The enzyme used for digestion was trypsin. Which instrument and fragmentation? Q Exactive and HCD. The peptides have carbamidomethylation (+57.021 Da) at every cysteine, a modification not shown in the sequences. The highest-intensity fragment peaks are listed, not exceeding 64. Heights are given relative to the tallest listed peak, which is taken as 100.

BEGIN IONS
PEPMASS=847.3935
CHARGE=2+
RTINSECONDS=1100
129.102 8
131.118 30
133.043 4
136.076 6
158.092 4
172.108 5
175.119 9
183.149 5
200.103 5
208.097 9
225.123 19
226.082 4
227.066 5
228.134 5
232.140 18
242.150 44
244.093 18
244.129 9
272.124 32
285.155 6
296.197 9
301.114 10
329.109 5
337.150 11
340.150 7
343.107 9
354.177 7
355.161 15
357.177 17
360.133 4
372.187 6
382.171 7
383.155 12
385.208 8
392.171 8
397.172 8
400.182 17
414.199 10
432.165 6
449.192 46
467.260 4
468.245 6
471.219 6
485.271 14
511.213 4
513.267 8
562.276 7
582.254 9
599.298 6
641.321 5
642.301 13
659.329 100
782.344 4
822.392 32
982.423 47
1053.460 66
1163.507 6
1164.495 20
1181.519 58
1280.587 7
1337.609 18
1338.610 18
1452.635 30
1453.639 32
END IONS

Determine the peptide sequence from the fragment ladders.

The uncharged mass of the precursor at m/z 847.3935 (2+) is 1692.772 Da.

The y ions, taken from the C-terminus, build up from water plus a proton (19.018):
y1 175.119: +156.101 = R
y2 232.140: +57.021 = G
y3 392.171: +160.031 = C(+57.02)
y4 449.192: +57.021 = G
y5 562.276: +113.084 = L/I
y6 659.329: +97.053 = P
y7 822.392: +163.063 = Y
y8 982.423: +160.031 = C(+57.02)
y9 1053.460: +71.037 = A
y10 1181.519: +128.059 = Q
y11 1280.587: +99.068 = V
y12 1337.609: +57.022 = G
y13 1452.635: +115.026 = D
Going from the last y ion to the whole peptide (MH+): 241.14 = maybe L/I + Q; order not shown

The b ions, taken from the N-terminus, build up from a proton (1.007):
b2 242.150: +241.143 = maybe L/I + Q; order not shown
b3 357.177: +115.027 = D
b4 414.199: +57.022 = G
b5 513.267: +99.068 = V
b6 641.321: +128.054 = Q

Reading, N- to C-terminus: (241.143 Da)DGVQACYPLGCGR (unresolved stretches are given as masses). Leu and Ile weigh the same, so both are written L.

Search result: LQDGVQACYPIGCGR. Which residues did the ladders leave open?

241.143 Da is LQ, whose residues add up to 241.143.
Its calculated mass is 1692.771 Da, and the precursor gives 1692.772.

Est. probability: 99%
Labelled peaks: 659.329: y6+, 1053.460: y9+, 1181.519: y10+, 982.423: y8+, 449.192: y4+, 242.150: b2+, 822.392: y7+, 272.124: int. DGV, 1453.639: y13+ iso1, 1452.635: y13+, 1164.495: y10-NH3+, 225.123: b2-NH3+, 1338.610: y12+ iso1, 1337.609: y12+, 244.093: int. QD, 232.140: y2+, 400.182: int. QDGV, 357.177: b3+, 485.271: a5+, 642.301: y6-NH3+, 301.114: int. QDG, 414.199: b4+, 175.119: y1+, 392.171: y3+, 513.267: b5+, 397.172: b4-NH3+, 1280.587: y11+, 562.276: y5+, 340.150: b3-NH3+, 285.155: int. GVQ, 136.076: immonium Y, 432.165: y4-NH3+, 641.321: b6+, 200.103: int. QA, 172.108: int. QA-CO, 228.134: int. VQ, 158.092: y1-NH3+, 782.344: y14-NH3++, 133.043: immonium C(cam), 360.133: int. QAC